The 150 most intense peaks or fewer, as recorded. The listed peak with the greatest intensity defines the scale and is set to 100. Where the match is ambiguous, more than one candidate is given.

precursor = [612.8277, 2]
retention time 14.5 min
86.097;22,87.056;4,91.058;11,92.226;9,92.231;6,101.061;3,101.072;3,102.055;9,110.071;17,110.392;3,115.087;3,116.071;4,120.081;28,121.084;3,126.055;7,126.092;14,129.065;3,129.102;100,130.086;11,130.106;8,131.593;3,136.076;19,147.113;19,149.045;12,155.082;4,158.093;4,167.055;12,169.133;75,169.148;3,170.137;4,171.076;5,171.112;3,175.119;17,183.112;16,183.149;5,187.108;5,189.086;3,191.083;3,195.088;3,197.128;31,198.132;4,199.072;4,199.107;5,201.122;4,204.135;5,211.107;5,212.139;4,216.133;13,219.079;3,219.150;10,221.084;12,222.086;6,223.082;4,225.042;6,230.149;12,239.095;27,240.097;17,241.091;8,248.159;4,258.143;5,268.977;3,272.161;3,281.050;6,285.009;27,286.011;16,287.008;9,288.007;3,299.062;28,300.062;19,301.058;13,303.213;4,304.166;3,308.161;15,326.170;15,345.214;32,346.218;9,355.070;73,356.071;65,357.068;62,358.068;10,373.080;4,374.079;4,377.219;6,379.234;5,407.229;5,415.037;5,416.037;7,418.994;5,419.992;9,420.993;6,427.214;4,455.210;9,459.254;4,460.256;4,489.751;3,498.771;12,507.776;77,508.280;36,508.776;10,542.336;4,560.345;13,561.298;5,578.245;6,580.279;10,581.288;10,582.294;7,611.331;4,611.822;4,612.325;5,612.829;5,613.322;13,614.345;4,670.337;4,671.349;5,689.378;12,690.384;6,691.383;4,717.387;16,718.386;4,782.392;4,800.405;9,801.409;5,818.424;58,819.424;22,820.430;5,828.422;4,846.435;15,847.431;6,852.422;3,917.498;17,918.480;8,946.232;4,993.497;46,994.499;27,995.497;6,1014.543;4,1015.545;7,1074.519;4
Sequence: [Gln->pyro-Glu]-QVPVEESKPTK
ID confidence: 99%
Other candidates: none found
Calculated monoisotopic mass: 1223.6398 Da
Share of listed intensity explained: 34%
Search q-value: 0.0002
Species: Drosophila melanogaster
Precursor neutral mass: 1223.641 Da
Order not fixed by the main ion series: Q1-V2, S7-K8
Ions assigned: {"147.113": "y(1) +K", "248.159": "y(2) +T", "345.214": "y(3) +P", "560.345": "y(5) +SK", "689.378": "y(6) +E", "818.424": "y(7) +E", "917.498": "y(8) +V", "459.254": "y(8)^2", "1014.543": "y(9) +P", "507.776": "y(9)^2", "211.107": "b(2) +[Gln->pyro-Glu]-QV", "308.161": "b(3) +P", "407.229": "b(4) +V", "129.102": "y(1)-H2O", "130.086": "y(1)-NH3", "230.149": "y(2)-H2O", "542.336": "y(5)-H2O", "272.161": "y(5)-NH3^2", "800.405": "y(7)-H2O", "498.771": "y(9)-H2O^2", "183.112": "a(2)", "379.234": "a(4)", "612.829": "parent^2", "326.170": "internal PVE", "455.210": "internal PVEE", "670.337": "internal PVEESK", "101.072": "Imm-Q", "102.055": "Imm-E", "130.106": "y(1)-H2O 13C", "346.218": "y(3) 13C", "508.280": "y(9)^2 13C", "690.384": "y(6) 13C", "691.383": "y(6) 13C2", "801.409": "y(7)-H2O 13C", "819.424": "y(7) 13C", "820.430": "y(7) 13C2"}

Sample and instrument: Derived from Drosophila melanogaster. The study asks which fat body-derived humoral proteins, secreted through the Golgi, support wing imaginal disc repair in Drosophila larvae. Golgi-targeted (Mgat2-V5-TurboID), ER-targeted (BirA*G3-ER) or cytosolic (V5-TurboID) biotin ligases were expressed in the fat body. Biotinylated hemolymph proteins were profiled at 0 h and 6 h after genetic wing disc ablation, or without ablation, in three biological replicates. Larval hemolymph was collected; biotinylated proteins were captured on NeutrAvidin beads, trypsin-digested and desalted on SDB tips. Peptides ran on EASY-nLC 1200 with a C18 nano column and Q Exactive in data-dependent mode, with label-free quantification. Sample details: material: larval hemolymph; genotype: fat body Mgat2-V5-TurboID (Golgi-targeted); treatment: wing disc ablation. enzyme=trypsin. Setup: Q Exactive, HCD.